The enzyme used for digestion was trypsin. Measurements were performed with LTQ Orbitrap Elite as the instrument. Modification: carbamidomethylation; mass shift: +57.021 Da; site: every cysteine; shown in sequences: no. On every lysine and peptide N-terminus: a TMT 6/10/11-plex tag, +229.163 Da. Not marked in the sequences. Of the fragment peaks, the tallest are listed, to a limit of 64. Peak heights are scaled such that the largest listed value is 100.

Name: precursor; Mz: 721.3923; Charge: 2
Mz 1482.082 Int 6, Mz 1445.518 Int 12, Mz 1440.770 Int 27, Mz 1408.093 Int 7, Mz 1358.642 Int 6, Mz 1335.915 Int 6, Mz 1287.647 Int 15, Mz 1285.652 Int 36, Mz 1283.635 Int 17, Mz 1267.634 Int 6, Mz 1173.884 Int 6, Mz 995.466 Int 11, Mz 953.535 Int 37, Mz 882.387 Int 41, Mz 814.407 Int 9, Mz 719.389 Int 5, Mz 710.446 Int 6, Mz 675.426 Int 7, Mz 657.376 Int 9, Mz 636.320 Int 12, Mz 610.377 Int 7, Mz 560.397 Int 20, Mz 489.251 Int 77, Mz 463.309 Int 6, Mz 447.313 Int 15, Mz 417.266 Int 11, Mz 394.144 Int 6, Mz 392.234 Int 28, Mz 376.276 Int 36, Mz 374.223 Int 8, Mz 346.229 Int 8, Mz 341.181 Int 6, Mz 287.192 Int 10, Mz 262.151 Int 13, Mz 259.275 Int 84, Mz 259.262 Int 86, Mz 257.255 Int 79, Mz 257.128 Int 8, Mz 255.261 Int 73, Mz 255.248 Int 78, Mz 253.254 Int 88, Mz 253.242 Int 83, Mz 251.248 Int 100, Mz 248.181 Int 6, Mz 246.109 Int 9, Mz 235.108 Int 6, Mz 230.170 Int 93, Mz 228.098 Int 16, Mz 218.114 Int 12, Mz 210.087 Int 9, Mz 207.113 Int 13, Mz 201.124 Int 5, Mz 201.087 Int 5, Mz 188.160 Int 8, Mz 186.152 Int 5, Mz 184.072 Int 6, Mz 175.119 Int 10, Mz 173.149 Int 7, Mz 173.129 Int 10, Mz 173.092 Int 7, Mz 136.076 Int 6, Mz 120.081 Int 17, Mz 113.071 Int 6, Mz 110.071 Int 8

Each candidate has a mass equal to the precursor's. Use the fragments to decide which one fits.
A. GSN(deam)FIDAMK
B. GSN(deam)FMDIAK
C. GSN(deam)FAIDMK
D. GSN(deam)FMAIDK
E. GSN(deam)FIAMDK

Choice B, GSN(deam)FMDIAK. Matched fragment ions of the b and y series: 6 for A, 11 for B, 6 for C, 7 for D and 6 for E.

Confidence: near certain
Fragment assignments: y(1) = 376.276, y(2) = 447.313, y(3) = 560.397, y(4) = 675.426, y(6) = 953.535, b(1) = 287.192, b(2) = 374.223, b(3) = 489.251, b(4) = 636.320, b(6) = 882.387, b(7) = 995.466, a(2) = 346.229, internal-N(deam)FM = 394.144, imm F = 120.081, whole tag = 230.170